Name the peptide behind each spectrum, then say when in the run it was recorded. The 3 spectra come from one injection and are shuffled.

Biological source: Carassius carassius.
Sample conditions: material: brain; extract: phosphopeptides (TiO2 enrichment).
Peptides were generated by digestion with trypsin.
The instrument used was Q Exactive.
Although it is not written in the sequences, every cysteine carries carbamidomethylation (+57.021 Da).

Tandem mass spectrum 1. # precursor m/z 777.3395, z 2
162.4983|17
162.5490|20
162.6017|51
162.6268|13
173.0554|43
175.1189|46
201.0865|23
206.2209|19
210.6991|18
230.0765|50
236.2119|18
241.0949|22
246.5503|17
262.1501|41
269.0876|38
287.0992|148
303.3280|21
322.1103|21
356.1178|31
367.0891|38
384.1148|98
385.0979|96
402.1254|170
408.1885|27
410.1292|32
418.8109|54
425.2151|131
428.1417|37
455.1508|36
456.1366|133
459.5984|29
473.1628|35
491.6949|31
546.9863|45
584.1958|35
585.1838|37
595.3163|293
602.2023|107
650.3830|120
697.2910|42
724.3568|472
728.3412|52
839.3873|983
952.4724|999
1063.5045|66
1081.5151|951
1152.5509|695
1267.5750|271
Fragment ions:
ion	m/z
y1 +R	175.1189
y2 +S	262.1501
y3 +Y	425.2151
y5 +GL	595.3163
y6 +E	724.3568
y7 +D	839.3873
y8 +I	952.4724
y9 +E	1081.5151
y10 +A	1152.5509
y11 +D	1267.5750
b2 +N(deam)G	173.0554
b3 +N	287.0992
b4 +D	402.1254
b5 +A	473.1628
b6 +E	602.2023
y3-NH3	408.1885
y9-H2O	1063.5045
b3-H2O	269.0876
b4-H2O	384.1148
b4-NH3	385.0979
b5-H2O	455.1508
b5-NH3	456.1366
b6-H2O	584.1958
b6-NH3	585.1838
internal AE	201.0865
internal ND	230.0765
Sequences that fit:
1. N(deam)GNDAEIDEGLYSR (confidence 95%)
RT (min): 73.2

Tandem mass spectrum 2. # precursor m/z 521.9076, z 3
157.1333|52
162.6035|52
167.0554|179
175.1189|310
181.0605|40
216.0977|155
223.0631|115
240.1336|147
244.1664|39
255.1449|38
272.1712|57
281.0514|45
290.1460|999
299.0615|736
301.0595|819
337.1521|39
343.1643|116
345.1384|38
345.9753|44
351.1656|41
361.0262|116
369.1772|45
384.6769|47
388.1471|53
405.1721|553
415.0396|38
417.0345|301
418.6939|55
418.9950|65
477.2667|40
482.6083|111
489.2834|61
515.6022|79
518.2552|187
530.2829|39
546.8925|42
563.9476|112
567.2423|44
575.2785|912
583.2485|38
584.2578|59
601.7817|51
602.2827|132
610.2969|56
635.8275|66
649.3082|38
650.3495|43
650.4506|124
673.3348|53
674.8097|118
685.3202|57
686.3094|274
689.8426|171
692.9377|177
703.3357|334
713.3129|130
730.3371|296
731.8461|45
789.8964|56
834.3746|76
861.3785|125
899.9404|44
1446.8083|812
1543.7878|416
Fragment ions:
ion	m/z
y1 +R	175.1189
y2 +D	290.1460
y3 +N(deam)	405.1721
y4 +L	518.2552
y5 +G	575.2785
y6 +Q	703.3357
y7 +M	834.3746
y10(2+) +KEQ	610.2969
y11(2+) +E	674.8097
b2 +TN	216.0977
b3 +E	345.1384
b5 +KE	602.2827
b6 +Q	730.3371
b7 +M	861.3785
y3-NH3	388.1471
y6-H2O	685.3202
y6-NH3	686.3094
y6-H2O(2+)	343.1643
y10-NH3(2+)	601.7817
b6-NH3	713.3129
Sequences that fit:
1. TNEKEQMQGLN(deam)DR (confidence 99%)
RT (min): 18.7

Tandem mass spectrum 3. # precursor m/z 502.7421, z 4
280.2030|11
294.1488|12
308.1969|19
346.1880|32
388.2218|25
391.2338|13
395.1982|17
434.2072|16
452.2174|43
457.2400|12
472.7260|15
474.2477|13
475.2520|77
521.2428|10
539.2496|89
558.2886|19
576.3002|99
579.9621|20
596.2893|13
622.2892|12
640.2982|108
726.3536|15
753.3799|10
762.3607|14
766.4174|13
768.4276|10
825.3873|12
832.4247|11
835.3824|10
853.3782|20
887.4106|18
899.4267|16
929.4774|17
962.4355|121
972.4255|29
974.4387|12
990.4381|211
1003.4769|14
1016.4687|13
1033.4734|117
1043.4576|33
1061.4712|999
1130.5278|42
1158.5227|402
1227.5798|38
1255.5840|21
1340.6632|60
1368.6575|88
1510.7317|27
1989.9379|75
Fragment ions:
ion	m/z
y2 +M(ox)K	294.1488
y3 +T	395.1982
y4 +G	452.2174
y5 +S	539.2496
y6 +T	640.2982
y7 +L	753.3799
y9(2+) +PP	474.2477
b5	596.2893
b7 +PC	853.3782
b8 +H	990.4381
b9 +A	1061.4712
b10 +P	1158.5227
b11 +P	1255.5840
b12 +L	1368.6575
y4-CH4SO	388.2218
y4-H2O	434.2072
y5-CH4SO	475.2520
y5-H2O	521.2428
y6-CH4SO	576.3002
y6-H2O	622.2892
y8-H2O	832.4247
y9-H2O	929.4774
y14-NH3(2+)	762.3607
b8-H2O	972.4255
b9-H2O	1043.4576
b13-H2O(2+)	726.3536
a8	962.4355
a9	1033.4734
a10	1130.5278
a11	1227.5798
a12	1340.6632
internal PPL	308.1969
Sequences that fit:
1. SSHRQPCHAPPLTSGTM(ox)K (confidence 99%)
RT (min): 16.6